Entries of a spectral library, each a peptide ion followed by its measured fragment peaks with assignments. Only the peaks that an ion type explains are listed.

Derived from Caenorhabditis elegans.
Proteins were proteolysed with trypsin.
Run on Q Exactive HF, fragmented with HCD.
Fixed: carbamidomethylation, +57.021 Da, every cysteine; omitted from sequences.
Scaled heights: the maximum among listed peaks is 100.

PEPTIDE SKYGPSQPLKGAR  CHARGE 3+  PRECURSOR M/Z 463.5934
101.071 11 <Q immonium>,
136.076 24 <Y immonium>,
175.119 6 <y(1)>,
198.124 8 <b(2)-18>,
216.135 58 <b(2)>,
295.141 8 <int. PSQ-18>,
303.178 24 <y(3)>,
313.149 6 <int. PSQ>,
321.210 12 <y(6)^2>,
361.188 9 <b(3)-18>,
379.199 8 <b(3)>,
431.273 24 <y(4)>,
477.280 42 <y(9)^2>,
505.791 54 <y(10)^2>,
544.355 7 <y(5)>,
587.325 50 <y(11)^2>,
641.411 100 <y(6)>,
769.473 11 <y(7)>,
856.499 8 <y(8)>
Estimated confidence: firm, 99%

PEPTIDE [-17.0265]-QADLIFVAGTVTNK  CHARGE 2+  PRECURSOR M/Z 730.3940
147.113 22 <y(1)>,
362.205 20 <y(3)>,
383.193 70 <a(4)>,
411.185 100 <b(4)>,
524.270 35 <b(5)>,
619.346 24 <y(6)>,
690.375 31 <y(7)>,
789.447 21 <y(8)>,
936.515 71 <y(9)>
Estimated confidence: firm, 99%

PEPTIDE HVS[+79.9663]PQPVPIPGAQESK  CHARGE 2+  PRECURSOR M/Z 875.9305
129.102 12 <y(1)-18>,
130.087 3 <y(1)-17>,
147.113 4 <y(1)>,
209.140 28 <a(2)>,
211.144 4 <int. PI>,
226.119 9 <int. PQ>,
234.145 15 <y(2)>,
237.134 52 <b(2)>,
306.156 44 <b(3)-98>,
345.178 9 <y(3)-18>,
354.176 4 <int. PGAQ>,
363.186 3 <y(3)>,
393.118 4 <int. S[+79.9663]PQ>,
404.133 15 <b(3)>,
422.238 4 <int. PQPV>,
474.219 4 <y(4)-17>,
483.222 6 <int. PGAQE>,
491.251 10 <y(4)>,
531.267 4 <b(5)-98>,
629.239 23 <b(5)>,
698.347 11 <y(7)-18>,
708.876 6 <y(14)-98^2>,
716.357 100 <y(7)>,
727.386 15 <b(7)-98>,
797.373 3 <a(7)>,
825.366 26 <b(7)>,
826.941 38 <prec-98^2>,
926.496 50 <y(9)>,
937.525 26 <b(9)-98>,
1007.507 4 <a(9)>,
1035.498 29 <b(9)>,
1122.615 36 <y(11)>,
1347.730 27 <y(13)>,
1416.749 13 <y(14)-98>,
1517.715 4 <b(14)>
Estimated confidence: firm, 99%